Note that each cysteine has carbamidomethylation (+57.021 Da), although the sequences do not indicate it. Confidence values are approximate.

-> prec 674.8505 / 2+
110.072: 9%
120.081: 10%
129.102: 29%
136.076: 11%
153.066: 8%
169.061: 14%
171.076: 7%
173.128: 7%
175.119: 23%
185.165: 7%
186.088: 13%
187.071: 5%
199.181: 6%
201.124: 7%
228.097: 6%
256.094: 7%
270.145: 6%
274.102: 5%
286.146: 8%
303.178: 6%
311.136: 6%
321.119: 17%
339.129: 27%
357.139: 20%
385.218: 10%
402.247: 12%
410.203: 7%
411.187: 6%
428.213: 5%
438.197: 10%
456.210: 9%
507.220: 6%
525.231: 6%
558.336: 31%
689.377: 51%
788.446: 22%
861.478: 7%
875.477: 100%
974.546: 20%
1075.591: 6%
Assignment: EGSTVSVMGVVQR
Estimated confidence: confident, 99%
Elemental formula: C55H97N17O20S; Monoisotopic mass: 1347.6816 Da; Mass error: +3.6 ppm; Intensity explained: 62%; Backbone bonds with an ion: 10 of 12; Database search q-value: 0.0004; Residues whose order the peaks leave open: E1-G2, G9-V10
Fragment matches:
  875.477 y8
  689.377 y6
  558.336 y5
  175.119 y1
  788.446 y7
  357.139 b4-H2O
  974.546 y9
  169.061 b2-H2O
  402.247 y3
  385.218 y3-NH3
  456.210 b5-H2O
  256.094 b3-H2O
  173.128 int(TV-CO)
  201.124 int(TV)
  1075.591 y10
  303.178 y2
  187.071 b2
  274.102 b3

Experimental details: The protease here was trypsin. Instrument = Q Exactive.